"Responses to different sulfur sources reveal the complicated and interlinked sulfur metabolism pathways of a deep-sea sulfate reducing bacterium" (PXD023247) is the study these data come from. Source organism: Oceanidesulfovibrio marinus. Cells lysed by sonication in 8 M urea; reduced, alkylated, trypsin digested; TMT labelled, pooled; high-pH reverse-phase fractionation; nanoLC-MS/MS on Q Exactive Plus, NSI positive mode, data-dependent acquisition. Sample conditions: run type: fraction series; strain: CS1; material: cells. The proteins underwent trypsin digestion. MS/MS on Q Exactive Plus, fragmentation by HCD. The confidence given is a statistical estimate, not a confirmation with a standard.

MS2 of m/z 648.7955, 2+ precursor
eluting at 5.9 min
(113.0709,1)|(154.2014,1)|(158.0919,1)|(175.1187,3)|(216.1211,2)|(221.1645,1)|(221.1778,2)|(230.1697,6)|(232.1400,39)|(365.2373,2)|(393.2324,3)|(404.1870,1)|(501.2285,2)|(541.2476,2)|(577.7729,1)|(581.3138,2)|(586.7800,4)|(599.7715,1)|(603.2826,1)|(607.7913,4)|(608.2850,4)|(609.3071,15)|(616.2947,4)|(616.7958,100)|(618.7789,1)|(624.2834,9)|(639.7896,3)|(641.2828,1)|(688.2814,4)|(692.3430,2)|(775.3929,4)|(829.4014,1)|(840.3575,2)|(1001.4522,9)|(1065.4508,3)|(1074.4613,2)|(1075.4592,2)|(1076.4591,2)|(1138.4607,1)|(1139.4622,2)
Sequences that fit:
1. (+229.16)-YTDM(+15.99)HGDGR (prob. 99%)
Mods: a TMT 6/10/11-plex tag on the N-terminus and oxidation on M4
Elemental formula: C50[13C]4H82N15[15N]O19S
Precursor error: -0.2 ppm
Intensity explained: 82%
Bonds covered: 6 of 8
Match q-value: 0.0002
From protein: Periplasmic [NiFe] hydrogenase large subunit (DQK91_07035, A0A6P1ZIP9)
Location: 348-356
Taxon: Oceanidesulfovibrio marinus
Neutral mass: 1295.576 Da
Fragment annotation:
(113.0709,1) ?|(154.2014,1) ?|(158.0919,1) y1-NH3|(175.1187,3) y1|(216.1211,2) ?|(221.1645,1) ?|(221.1778,2) ?|(230.1697,6) whole tag|(232.1400,39) y2|(365.2373,2) a1|(393.2324,3) b1|(404.1870,1) y4|(501.2285,2) ?|(541.2476,2) y5|(577.7729,1) ?|(581.3138,2) a3|(586.7800,4) ?|(599.7715,1) ?|(603.2826,1) ?|(607.7913,4) ?|(608.2850,4) ?|(609.3071,15) b3|(616.2947,4) ?|(616.7958,100) parent-CH4SO^2|(618.7789,1) ?|(624.2834,9) y6-CH4SO|(639.7896,3) parent-H2O^2|(641.2828,1) ?|(688.2814,4) y6|(692.3430,2) b4-CH4SO|(775.3929,4) ?|(829.4014,1) b5-CH4SO|(840.3575,2) y8-CH4SO|(1001.4522,9) b7-CH4SO|(1065.4508,3) b7|(1074.4613,2) ?|(1075.4592,2) ?|(1076.4591,2) ?|(1138.4607,1) ?|(1139.4622,2) ?